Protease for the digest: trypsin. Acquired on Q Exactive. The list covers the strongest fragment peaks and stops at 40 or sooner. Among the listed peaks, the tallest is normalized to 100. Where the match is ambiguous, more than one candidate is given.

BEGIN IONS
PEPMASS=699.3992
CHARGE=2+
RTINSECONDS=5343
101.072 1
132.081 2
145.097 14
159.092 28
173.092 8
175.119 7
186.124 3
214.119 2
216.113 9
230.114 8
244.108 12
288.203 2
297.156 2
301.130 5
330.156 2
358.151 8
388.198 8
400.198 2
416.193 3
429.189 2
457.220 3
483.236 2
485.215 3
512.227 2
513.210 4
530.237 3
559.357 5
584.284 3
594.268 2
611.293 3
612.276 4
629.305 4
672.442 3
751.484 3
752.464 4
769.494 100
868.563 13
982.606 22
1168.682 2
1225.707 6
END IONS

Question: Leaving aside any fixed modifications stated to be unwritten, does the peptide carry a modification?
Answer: None.

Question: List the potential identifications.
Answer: TAGWNVPIGTLLR
Conf.: near certain, 99%

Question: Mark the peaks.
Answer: y1+ = 175.119; y2+ = 288.203; y5+ = 559.357; y6+ = 672.442; y7+ = 769.494; y8+ = 868.563; y9+ = 982.606; y10+ = 1168.682; y11+ = 1225.707; b2+ = 173.092; b3+ = 230.114; b4+ = 416.193; b5+ = 530.237; b6+ = 629.305; y7-H2O+ = 751.484; y7-NH3+ = 752.464; b5-H2O+ = 512.227; b5-NH3+ = 513.210; b6-H2O+ = 611.293; b6-NH3+ = 612.276; a2+ = 145.097; a4+ = 388.198; int NV-CO = 186.124; int NV = 214.119; int GW-CO = 216.113; int GW = 244.108; int WN = 301.130; int GWN = 358.151; int WNV = 400.198; int AGWN = 429.189; int GWNV = 457.220; imm W = 159.092

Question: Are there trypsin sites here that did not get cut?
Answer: No missed cleavages.

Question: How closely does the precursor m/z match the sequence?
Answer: The deviation from the calculated m/z of 699.3986 is +0.8 ppm.

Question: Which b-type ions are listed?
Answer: b2, b3, b4, b5 and b6.

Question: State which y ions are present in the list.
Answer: y1, y2, y5, y6, y7, y8, y9, y10 and y11.